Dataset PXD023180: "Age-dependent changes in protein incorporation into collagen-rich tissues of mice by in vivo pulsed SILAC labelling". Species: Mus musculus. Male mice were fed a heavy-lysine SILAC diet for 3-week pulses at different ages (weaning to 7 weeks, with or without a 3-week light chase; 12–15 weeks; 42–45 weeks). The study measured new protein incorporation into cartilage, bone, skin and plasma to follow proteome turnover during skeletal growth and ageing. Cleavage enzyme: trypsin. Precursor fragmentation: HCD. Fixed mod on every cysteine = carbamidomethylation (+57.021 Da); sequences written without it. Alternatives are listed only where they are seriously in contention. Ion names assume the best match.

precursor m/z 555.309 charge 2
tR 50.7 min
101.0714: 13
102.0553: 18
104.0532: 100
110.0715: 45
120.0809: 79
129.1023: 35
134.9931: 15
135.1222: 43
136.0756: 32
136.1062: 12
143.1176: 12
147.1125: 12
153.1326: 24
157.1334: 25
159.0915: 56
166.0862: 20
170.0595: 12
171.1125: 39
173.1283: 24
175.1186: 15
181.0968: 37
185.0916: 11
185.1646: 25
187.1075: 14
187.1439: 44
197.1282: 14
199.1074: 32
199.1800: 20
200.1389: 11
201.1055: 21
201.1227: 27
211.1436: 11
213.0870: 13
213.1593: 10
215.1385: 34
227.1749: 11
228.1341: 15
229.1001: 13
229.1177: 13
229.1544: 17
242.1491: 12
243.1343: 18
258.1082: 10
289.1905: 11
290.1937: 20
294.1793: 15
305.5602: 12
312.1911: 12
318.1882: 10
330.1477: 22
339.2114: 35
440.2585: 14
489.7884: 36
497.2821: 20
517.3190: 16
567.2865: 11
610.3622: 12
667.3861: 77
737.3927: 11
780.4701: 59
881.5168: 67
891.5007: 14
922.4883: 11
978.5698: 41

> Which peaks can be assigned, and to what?
ion	m/z
Imm-M	104.0532
y6	667.3861
y8	881.5168
y7	780.4701
Imm-W	159.0915
y1-H2O	135.1222
y9	978.5698
y9++	489.7884
y2	339.2114
y1	153.1326
b3	330.1477
a2	201.1055
y4	497.2821
int PTL-H2O	294.1793
int GLG	228.1341
y3	440.2585
b2	229.1001
int PTL	312.1911
y5	610.3622
y1-NH3	136.1062

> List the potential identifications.
MPTLGLGTWK(+6)
Confidence: 99%

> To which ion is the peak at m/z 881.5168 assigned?
Ion: y8. m/z: 881.5168. Corresponds to the last 8 residues (TLGLGTWK), charge 1+.